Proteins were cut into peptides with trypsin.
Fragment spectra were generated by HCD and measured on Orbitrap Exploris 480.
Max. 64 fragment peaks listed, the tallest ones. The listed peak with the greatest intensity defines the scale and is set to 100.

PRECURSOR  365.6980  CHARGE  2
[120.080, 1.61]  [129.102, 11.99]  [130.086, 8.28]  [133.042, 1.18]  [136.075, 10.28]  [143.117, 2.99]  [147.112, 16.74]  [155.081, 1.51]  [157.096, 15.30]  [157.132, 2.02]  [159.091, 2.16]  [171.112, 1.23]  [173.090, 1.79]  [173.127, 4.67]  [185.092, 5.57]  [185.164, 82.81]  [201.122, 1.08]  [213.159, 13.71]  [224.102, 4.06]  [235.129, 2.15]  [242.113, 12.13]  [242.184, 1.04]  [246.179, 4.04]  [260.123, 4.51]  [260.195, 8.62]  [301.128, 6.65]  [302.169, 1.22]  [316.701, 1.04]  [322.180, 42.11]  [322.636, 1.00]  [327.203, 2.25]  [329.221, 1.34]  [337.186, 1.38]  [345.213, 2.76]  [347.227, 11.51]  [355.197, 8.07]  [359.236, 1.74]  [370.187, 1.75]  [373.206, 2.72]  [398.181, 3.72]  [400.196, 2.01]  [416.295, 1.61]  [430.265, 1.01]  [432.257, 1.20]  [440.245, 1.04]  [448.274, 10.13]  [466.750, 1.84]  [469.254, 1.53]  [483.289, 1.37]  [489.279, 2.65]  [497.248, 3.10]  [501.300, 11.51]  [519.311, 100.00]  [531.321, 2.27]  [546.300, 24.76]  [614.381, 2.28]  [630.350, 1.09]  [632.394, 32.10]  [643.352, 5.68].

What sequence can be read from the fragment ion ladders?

With a charge of 2+, the precursor at m/z 365.6980 amounts to 729.381 Da as a neutral molecule.

y ions: C-terminus first, starting mass water plus a proton (19.018):
y1 147.112: +128.094 = K
y2 246.179: +99.067 = V
y3 432.257: +186.078 = W
y4 489.279: +57.022 = G
y5 546.300: +57.021 = G
y6 643.352: +97.052 = P
The last y ion falls 87.04 short of MH+, which corresponds to S

Beginning at a proton (1.007), read the b ions from the N-terminus:
b2 185.092: +184.085 = perhaps P + S (order unknown)
b3 242.113: +57.021 = G

The match is the peptide SPGGWVK. Its calculated mass is 729.381 Da.

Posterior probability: 0.99
Ion assignments: 129.10: y1-H2O, 130.09: y1-NH3, 147.11: y1, 157.10: a2, 159.09: immonium W, 185.09: b2, 224.10: b3-H2O, 242.11: b3, 246.18: y2, 301.13: internal GGW, 322.18: y6 2+, 398.18: internal PGGW, 400.20: internal GGWV, 432.26: y3, 489.28: y4, 497.25: internal PGGWV, 546.30: y5, 643.35: y6